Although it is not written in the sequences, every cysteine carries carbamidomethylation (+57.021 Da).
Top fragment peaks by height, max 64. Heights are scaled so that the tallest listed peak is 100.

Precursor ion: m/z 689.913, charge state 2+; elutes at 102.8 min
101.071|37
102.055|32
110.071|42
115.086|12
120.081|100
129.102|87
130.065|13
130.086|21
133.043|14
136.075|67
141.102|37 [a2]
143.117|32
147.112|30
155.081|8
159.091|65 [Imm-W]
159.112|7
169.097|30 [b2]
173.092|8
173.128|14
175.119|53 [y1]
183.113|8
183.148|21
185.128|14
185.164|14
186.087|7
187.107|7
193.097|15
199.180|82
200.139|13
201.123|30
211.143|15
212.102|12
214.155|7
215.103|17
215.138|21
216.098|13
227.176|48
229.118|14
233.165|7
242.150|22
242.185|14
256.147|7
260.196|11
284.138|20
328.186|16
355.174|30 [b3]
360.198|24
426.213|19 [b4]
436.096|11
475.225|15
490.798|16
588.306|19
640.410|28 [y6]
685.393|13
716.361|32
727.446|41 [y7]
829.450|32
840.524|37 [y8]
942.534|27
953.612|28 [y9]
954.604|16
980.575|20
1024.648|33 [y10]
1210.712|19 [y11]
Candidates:
  APWALLSPGVLVR | high
Molecular formula: C66H107N17O15; Explained intensity: 26%; Source protein: Palmitoyltransferase ZDHHC12 (ZDHHC12, Q96GR4); Position in protein: 2-14; Taxon: Homo sapiens; Neutral mass: 1377.811 Da

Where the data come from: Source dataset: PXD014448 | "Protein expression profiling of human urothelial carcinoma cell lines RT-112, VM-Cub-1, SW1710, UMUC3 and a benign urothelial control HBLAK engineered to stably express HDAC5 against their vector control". Source species: Homo sapiens. Sample conditions: strain: VM-CUB-1; material: cultured cells; genotype: empty vector control; health: urothelial carcinoma; medium: DMEM GlutaMAX with 10% fetal calf serum. Digestion of the proteins employed trypsin. Mass spectrometer: Q Exactive. Fragmentation method: HCD.